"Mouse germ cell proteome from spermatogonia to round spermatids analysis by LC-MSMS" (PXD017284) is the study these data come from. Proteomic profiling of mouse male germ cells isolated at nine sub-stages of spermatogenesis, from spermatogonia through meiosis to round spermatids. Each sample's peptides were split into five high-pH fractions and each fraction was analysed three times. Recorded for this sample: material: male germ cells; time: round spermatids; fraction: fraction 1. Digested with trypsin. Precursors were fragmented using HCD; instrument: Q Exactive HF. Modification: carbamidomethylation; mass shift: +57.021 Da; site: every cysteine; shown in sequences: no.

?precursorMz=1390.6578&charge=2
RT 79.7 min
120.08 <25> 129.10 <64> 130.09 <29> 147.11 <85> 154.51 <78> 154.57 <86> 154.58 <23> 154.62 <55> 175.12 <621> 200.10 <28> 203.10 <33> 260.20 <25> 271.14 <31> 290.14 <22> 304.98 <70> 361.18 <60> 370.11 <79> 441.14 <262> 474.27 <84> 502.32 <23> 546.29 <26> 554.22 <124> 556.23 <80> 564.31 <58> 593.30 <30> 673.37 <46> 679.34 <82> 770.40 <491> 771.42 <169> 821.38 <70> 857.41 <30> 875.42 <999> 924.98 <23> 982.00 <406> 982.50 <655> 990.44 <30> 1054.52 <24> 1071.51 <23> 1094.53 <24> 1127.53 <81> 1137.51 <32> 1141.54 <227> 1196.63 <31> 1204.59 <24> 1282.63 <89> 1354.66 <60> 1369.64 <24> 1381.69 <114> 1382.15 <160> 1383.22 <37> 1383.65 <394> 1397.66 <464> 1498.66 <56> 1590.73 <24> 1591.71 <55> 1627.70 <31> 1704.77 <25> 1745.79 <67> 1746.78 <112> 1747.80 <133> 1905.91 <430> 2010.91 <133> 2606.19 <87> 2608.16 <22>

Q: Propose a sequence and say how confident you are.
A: AQALDRDGNLVEDFVFDGGTGEIADR (99%)

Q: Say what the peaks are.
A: y9+ (875.42) | y1+ (175.12) | b13+ (1397.66) | b17+ (1905.91) | y13+ (1383.65) | y21++ (1141.54) | precursor-NH3++ (1382.15) | y19+ (2010.91) | b12+ (1282.63) | b25+ (2606.19) | y4+ (474.27) | y3+ (361.18) | y14+ (1498.66) | y11+ (1137.51) | y15+ (1627.70) | b3+ (271.14) | y9-H2O+ (857.41) | y10+ (990.44) | b2+ (200.10) | imm(F) (120.08) | b10+ (1054.52) | y2+ (290.14)